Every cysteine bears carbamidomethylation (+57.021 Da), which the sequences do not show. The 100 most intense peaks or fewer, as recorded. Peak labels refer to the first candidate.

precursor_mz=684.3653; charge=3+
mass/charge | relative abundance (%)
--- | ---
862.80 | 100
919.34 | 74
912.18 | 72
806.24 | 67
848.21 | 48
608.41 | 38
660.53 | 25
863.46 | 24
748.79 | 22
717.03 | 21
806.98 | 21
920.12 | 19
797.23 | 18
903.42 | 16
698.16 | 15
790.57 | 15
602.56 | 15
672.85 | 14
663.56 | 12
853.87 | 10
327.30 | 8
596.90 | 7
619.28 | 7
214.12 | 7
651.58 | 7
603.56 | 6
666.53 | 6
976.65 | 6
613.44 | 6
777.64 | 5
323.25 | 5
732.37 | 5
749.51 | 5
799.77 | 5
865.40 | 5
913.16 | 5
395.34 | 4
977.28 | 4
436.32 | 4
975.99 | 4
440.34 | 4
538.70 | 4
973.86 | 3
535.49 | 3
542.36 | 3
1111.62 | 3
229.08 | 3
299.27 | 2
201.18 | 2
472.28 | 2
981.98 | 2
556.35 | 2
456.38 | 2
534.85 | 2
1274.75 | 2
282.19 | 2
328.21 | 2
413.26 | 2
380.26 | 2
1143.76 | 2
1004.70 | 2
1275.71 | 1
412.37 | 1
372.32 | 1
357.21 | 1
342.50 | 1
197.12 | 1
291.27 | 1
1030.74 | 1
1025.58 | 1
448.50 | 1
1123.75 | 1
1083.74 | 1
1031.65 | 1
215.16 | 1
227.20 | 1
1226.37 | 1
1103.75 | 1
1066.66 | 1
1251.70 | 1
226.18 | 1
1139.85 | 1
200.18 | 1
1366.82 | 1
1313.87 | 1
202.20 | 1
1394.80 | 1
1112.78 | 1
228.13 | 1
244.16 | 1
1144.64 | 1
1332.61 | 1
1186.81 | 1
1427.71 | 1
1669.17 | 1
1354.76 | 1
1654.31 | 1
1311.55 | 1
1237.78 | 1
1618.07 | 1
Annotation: 323.25 (y_3 +PAK(+8)), 436.32 (y_4 +I), 535.49 (y_5 +V), 663.56 (y_7 +GA), 777.64 (y_8 +N), 538.70 (y_10++ +K(+8)Y), 660.53 (y_12++ +NE), 717.03 (y_13++ +I), 790.57 (y_14++ +F), 848.21 (y_15++ +D), 912.18 (y_16++ +Q), 608.41 (y_16+++), 229.08 (b_2 +DI), 472.28 (b_4 +QD), 619.28 (b_5 +F), 732.37 (b_6 +I), 1111.62 (b_9 +NEK(+8)), 556.35 (b_9++), 651.58 (y_12-H2O++), 201.18 (a_2), 903.42 (y_16-H2O++ or y_16-NH3++), 1112.78 (b_9 M+1)
Best match: DIQDFINEK(+8)YNGAVIPAK(+8)
ID confidence: 99%
Could also be: n/a
Modifications: a heavy SILAC label on K9 and a heavy SILAC label on K18
Chemical formula: C80[13C]12H143N19[15N]4O29
Monoisotopic mass: 2050.0706 Da
Precursor error: +1.7 ppm
Intensity explained: 36%
Bond coverage: 12 of 17
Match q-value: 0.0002
Protein: Lipoprotein (NWMN_0782, A0A0H3K6X5)
Taxon: Staphylococcus aureus
Precursor neutral mass: 2050.074 Da
Order taken from the database: D1-I2, N7-E8, G12-A13, P16-K18

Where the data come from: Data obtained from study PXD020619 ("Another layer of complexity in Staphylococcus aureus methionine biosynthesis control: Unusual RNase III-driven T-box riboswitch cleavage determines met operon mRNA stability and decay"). Taxon: Staphylococcus aureus subsp. aureus str. Newman. Recorded for this sample: strain: Newman; material: cells; medium: chemically defined medium without methionine; treatment: methionine addition after methionine deprivation; dose: 10 mM methionine. Proteins were digested with trypsin. Fragment masses are of low resolution, good to about 0.5 m/z.